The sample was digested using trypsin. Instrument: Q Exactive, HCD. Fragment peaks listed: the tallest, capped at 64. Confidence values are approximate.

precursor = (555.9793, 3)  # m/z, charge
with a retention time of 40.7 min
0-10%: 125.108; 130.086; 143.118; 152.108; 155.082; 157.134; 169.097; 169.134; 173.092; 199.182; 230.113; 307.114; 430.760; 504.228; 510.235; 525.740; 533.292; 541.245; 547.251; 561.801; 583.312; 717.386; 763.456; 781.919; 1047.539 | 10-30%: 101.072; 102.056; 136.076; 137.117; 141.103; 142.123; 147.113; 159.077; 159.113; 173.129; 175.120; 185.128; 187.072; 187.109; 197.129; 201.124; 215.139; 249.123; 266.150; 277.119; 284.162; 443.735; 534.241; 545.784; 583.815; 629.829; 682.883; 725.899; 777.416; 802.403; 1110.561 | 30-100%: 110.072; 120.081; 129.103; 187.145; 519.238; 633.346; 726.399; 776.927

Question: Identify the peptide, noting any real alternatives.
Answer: LTSVVTPR[Label:13C(6)15N(4)]PFGSQTR[Label:13C(6)15N(4)] (very strong)

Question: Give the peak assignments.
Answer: 185.128 is y1 +R[Label:13C(6)15N(4)], 802.403 is y7, 533.292 is y9(2+) +PR[Label:13C(6)15N(4)], 583.815 is y10(2+) +T, 633.346 is y11(2+) +V, 682.883 is y12(2+) +V, 726.399 is y13(2+) +S, 776.927 is y14(2+) +T, 215.139 is b2 +LT, 197.129 is b2-H2O, 284.162 is b3-H2O, 187.145 is a2, 159.113 is internal SV-CO, 169.097 is internal SV-H2O, 173.129 is internal VT-CO, 187.109 is internal SV, 201.124 is internal VT, 230.113 is internal QT, 101.072 is immonium Q, 120.081 is immonium F

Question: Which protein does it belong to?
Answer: LIM domain only protein 7 (LMO7, Q8WWI1, Homo sapiens), residues 908 to 922.

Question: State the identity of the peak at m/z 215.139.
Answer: Assignment for m/z 215.139: b2, i.e. the first 2 residues (LT), charge 1+.